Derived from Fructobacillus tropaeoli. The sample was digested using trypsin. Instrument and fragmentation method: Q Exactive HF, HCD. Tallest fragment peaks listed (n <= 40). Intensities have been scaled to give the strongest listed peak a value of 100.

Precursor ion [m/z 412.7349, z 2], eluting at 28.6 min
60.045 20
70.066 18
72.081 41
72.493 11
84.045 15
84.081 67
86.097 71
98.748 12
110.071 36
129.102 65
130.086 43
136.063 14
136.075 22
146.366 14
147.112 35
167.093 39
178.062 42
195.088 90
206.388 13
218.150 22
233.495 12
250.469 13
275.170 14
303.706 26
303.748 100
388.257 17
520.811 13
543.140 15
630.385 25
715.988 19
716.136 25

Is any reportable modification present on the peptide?
None to report.

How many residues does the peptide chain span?
It contains 8 residues.

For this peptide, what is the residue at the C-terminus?
Lysine (K).

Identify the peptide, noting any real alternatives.
1) GHIEIGAK (99%)

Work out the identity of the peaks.
84.045 E-H2O immonium, 84.081 K-NH3 immonium, 86.097 L/I immonium, 110.071 H immonium, 129.102 y1-H2O+, 130.086 y1-NH3+, 147.112 y1+, 167.093 a2+, 195.088 b2+, 218.150 y2+, 275.170 y3+, 388.257 y4+, 630.385 y6+